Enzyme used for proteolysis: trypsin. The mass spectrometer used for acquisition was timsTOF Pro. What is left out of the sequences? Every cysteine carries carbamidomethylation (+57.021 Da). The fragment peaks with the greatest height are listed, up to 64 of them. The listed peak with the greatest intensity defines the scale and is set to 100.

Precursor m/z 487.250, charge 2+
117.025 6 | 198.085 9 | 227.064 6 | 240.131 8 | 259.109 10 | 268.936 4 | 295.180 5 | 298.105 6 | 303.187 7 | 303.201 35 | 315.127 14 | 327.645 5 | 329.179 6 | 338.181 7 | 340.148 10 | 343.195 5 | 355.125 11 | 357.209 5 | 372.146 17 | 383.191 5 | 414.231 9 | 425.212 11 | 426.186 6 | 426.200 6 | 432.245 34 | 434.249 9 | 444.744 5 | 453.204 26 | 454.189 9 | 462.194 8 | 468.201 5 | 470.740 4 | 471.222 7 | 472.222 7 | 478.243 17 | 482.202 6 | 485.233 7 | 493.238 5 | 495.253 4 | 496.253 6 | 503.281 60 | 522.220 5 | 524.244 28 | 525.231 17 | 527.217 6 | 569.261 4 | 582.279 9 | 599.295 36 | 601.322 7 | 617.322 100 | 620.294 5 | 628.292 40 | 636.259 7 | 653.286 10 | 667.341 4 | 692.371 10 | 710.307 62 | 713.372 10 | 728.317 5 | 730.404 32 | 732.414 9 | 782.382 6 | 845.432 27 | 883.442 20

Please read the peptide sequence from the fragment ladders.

The precursor is at m/z 487.250, its charge is 2+, and its neutral mass is 972.485 Da.

y series, C-terminal residue first, counted from water plus a proton (19.018):
y? 303.201: +284.183 = a mass that would fit K + R
y? 432.245: +129.044 = E
y? 503.281: +71.036 = A
y? 617.322: +114.041 = N
y? 730.404: +113.082 = L/I
y? 845.432: +115.028 = D
The whole peptide (MH+) lies 128.06 above the last y ion, matching Q

b ions read from the N-terminal end; the starting point is a proton (1.007):
b? 471.222: +470.215 = a gap that this step does not resolve
b? 728.317: +257.095 = a mass that would fit C(+57.02) + P, or E + Q
Spacing between the final b ion and MH+ minus water: 227.17 = a mass that would fit K + V

Across the two ladders, b 728.317 to the complement of y 303.201: 57.02 = G

These steps get as far as QDLNAEG<227.17>, leaving the gaps open. Any L could be I.

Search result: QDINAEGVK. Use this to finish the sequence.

VK weighs 227.163, for the gap of 227.17.
Calculated mass 972.488 Da; observed 972.485 Da.

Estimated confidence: 99%
Annotation: b2-NH3+ = 227.064, y3+ = 303.201, NAE internal = 315.127, a3+ = 329.179, b3-NH3+ = 340.148, y4-H2O+ = 414.231, y4+ = 432.245, b4-H2O+ = 453.204, b4-NH3+ = 454.189, b4+ = 471.222, prec-H2O++ = 478.243, y5+ = 503.281, b5-H2O+ = 524.244, b5-NH3+ = 525.231, y6+ = 617.322, b6-H2O+ = 653.286, b7-H2O+ = 710.307, y7-NH3+ = 713.372, b7+ = 728.317, y7+ = 730.404, y8+ = 845.432